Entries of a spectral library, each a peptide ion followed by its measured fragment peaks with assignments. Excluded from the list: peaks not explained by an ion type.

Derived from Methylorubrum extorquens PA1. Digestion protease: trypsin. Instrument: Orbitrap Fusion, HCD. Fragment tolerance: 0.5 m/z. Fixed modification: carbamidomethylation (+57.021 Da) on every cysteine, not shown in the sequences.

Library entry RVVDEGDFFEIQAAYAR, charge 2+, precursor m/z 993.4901
MZ=129.18 h=11 annotation=a1, MZ=175.14 h=12 annotation=y1, MZ=256.27 h=11 annotation=b2, MZ=470.31 h=100 annotation=b4
MZ=471.28 h=22 annotation=b4 13C, MZ=571.41 h=18 annotation=a5, MZ=718.52 h=13 annotation=b12 2+, MZ=754.29 h=12 annotation=b7-NH3
MZ=771.39 h=45 annotation=b7, MZ=921.56 h=11 annotation=y8, MZ=1194.65 h=10 annotation=b10, MZ=1215.66 h=64 annotation=y10
MZ=1216.74 h=32 annotation=y10 13C, MZ=1516.76 h=31 annotation=y13
ID confidence: 0.99

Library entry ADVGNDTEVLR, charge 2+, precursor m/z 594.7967
MZ=157.10 h=6 annotation=y1-H2O, MZ=159.13 h=13 annotation=a2, MZ=175.11 h=15 annotation=y1, MZ=187.04 h=30 annotation=b2
MZ=258.28 h=6 annotation=a3, MZ=271.14 h=9 annotation=y2-NH3, MZ=288.16 h=17 annotation=y2, MZ=343.24 h=4 annotation=b4
MZ=387.41 h=7 annotation=y3, MZ=492.86 h=10 annotation=y9-H2O 2+, MZ=501.87 h=32 annotation=y9 2+, MZ=516.23 h=17 annotation=y4
MZ=517.24 h=4 annotation=y4 13C, MZ=585.76 h=10 annotation=prec-H2O 2+, MZ=617.40 h=45 annotation=y5, MZ=618.34 h=11 annotation=y5 13C
MZ=714.51 h=4 annotation=y6-H2O, MZ=732.47 h=24 annotation=y6, MZ=733.60 h=4 annotation=y6 13C, MZ=829.51 h=5 annotation=y7-NH3
MZ=846.49 h=30 annotation=y7, MZ=886.50 h=6 annotation=y8-NH3, MZ=903.52 h=100 annotation=y8, MZ=904.65 h=14 annotation=y8 13C
MZ=1002.57 h=13 annotation=y9
ID confidence: 0.99

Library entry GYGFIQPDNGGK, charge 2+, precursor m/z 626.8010
MZ=120.25 h=11 annotation=F immonium, MZ=136.19 h=16 annotation=Y immonium, MZ=187.18 h=14 annotation=y2-NH3, MZ=193.07 h=38 annotation=a2
MZ=221.07 h=19 annotation=b2, MZ=261.18 h=12 annotation=y3, MZ=278.04 h=21 annotation=b3, MZ=375.31 h=18 annotation=y4
MZ=397.15 h=26 annotation=a4, MZ=425.08 h=14 annotation=b4, MZ=490.24 h=5 annotation=y5, MZ=510.39 h=8 annotation=a5
MZ=538.18 h=11 annotation=b5, MZ=570.18 h=9 annotation=y6-NH3, MZ=587.28 h=100 annotation=y6, MZ=588.23 h=14 annotation=y6 13C
MZ=617.84 h=6 annotation=prec-H2O 2+, MZ=715.36 h=17 annotation=y7, MZ=716.40 h=5 annotation=y7 13C, MZ=828.56 h=20 annotation=y8
MZ=829.56 h=5 annotation=y8 13C, MZ=1032.67 h=12 annotation=y10
ID confidence: 0.99

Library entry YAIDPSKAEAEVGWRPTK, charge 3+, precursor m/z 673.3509
MZ=129.21 h=19 annotation=y1-H2O, MZ=136.19 h=100 annotation=Y immonium, MZ=159.06 h=21 annotation=W immonium, MZ=207.12 h=59 annotation=a2
MZ=235.18 h=59 annotation=b2, MZ=463.13 h=31 annotation=b4, MZ=488.35 h=18 annotation=b9 2+, MZ=519.77 h=64 annotation=y14 3+
MZ=524.03 h=34 annotation=b10 2+, MZ=744.46 h=39 annotation=y6, MZ=778.51 h=69 annotation=y14 2+, MZ=836.38 h=51 annotation=y15 2+
MZ=928.40 h=59 annotation=y17 2+, MZ=936.56 h=19 annotation=b17 2+
ID confidence: 0.99